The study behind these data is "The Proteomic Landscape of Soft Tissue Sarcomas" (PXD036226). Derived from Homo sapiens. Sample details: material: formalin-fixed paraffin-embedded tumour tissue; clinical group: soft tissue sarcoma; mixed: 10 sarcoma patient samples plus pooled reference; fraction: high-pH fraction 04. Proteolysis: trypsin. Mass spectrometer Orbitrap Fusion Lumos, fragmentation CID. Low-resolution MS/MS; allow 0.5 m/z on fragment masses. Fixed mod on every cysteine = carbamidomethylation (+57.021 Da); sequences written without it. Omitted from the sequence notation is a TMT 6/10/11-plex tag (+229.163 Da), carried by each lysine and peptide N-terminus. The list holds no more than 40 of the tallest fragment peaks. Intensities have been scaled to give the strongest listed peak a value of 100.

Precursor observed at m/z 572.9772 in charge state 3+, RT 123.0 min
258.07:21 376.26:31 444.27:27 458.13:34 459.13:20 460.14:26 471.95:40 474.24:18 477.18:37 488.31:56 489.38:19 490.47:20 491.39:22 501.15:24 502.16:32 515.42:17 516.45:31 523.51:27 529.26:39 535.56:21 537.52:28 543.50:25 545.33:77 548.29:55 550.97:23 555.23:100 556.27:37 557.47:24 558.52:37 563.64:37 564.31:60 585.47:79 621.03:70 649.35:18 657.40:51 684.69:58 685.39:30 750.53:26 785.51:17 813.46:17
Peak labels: 477.18: y5; 548.29: y6 +A; 458.13: b2 +LD; 813.46: b5 +LLE; 585.47: b8++ +EQV; 621.03: b9++ +A; 649.35: b10++ +G; 750.53: b12++ +AM; 460.14: y5-NH3; 543.50: a3; 785.51: a5; 684.69: b11++ or b4
ID: LDLLEEQVAGAMQA (90%)
Modifications: only the fixed ones
Molecular formula: C71[13C]4H126N17[15N]O25S
Precursor error: +7.6 ppm
Share of listed intensity explained: 32%
Cleavages seen: 6 of 13